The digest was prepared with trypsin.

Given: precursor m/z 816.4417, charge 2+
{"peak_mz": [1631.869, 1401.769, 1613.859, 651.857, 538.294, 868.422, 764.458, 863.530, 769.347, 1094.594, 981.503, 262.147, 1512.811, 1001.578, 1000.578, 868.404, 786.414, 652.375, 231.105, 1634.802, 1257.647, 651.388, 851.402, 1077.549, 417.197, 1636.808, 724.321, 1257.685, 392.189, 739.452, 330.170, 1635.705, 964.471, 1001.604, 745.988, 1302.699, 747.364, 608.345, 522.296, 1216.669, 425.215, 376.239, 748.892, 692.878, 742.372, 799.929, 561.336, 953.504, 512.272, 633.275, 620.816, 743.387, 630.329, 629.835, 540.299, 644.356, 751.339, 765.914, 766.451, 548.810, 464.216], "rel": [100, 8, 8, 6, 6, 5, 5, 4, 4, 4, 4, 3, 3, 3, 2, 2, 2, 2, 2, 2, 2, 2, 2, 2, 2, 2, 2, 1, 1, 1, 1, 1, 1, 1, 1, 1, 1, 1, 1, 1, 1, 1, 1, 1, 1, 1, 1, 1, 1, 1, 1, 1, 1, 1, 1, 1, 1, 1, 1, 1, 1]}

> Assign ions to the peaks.
538.294 -> y4, 764.458 -> y6 +LI, 863.530 -> y7 +V, 1000.578 -> y8 +H, 608.345 -> y10++ +TN, 1302.699 -> y11 +S, 651.857 -> y11++, 1401.769 -> y12 +V, 765.914 -> y13++ +E, 330.170 -> b3 +TEV, 417.197 -> b4 +S, 769.347 -> b7 +TNH, 868.422 -> b8 +V, 981.503 -> b9 +L, 1094.594 -> b10 +I, 1257.647 -> b11 +Y, 743.387 -> b13++ +LD, 548.810 -> y9-H2O++, 692.878 -> y12-NH3++, 1512.811 -> y13-H2O, 751.339 -> b7-H2O, 851.402 -> b8-NH3, 964.471 -> b9-NH3, 1077.549 -> b10-NH3, 620.816 -> b11-NH3++, 953.504 -> a9, 1631.869 -> precursor, 1001.578 -> y8 13C

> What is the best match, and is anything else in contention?
#1 TEVSTNHVLIYLDK	0.99

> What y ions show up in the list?
y4, y6, y7, y8, y10, y11, y12 and y13.